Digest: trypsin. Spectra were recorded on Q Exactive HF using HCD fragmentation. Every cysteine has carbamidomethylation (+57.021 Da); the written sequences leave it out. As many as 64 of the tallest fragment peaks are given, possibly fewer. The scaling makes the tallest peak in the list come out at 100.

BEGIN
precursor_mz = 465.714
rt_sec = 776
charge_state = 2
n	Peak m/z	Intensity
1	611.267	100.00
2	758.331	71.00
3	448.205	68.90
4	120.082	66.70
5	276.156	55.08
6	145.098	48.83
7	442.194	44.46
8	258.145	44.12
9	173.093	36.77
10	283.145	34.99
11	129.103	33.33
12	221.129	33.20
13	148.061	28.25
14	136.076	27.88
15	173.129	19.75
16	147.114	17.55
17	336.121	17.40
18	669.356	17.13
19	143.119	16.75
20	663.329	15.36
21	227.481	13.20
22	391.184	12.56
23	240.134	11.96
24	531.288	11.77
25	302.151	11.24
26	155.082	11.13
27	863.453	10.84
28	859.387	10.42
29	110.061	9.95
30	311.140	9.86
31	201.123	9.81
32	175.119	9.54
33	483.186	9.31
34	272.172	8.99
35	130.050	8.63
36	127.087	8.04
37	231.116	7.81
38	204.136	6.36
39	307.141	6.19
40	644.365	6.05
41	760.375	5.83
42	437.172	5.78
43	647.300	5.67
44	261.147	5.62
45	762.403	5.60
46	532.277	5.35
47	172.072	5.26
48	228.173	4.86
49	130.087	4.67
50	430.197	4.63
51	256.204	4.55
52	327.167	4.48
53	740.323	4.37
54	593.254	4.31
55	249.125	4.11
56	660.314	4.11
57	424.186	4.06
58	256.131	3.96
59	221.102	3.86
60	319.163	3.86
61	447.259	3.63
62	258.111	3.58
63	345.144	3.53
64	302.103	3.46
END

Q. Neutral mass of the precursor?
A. 929.413 Da, i.e. (m/z − 1.00728) × 2.

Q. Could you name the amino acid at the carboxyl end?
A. Residue: lysine (K).

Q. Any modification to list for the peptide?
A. None.

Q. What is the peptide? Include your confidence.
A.
* ATFYGDEK (almost certain)

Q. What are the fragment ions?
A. F immonium = 120.082; y1-H2O = 129.103; y1-NH3 = 130.087; Y immonium = 136.076; a2 = 145.098; y1 = 147.114; b2-H2O = 155.082; b2 = 173.093; internal TF-CO = 221.129; internal TF-H2O = 231.116; internal TF = 249.125; y2-H2O = 258.145; y2 = 276.156; internal FY-CO = 283.145; b3-H2O = 302.151; internal FY = 311.140; internal YGD = 336.121; y3 = 391.184; y7²⁺ = 430.197; y4 = 448.205; internal FYGD = 483.186; y5-H2O = 593.254; y5 = 611.267; y6-H2O = 740.323; y6 = 758.331; y7 = 859.387

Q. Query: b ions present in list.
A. b2.

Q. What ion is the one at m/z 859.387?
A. mz=859.387; ion=y7; description=the last 7 residues (TFYGDEK), charge 1+

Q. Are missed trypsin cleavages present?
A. No, none.

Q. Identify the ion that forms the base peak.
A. The signal at m/z 611.267 is annotated y5: the last 5 residues (YGDEK), charge 1+.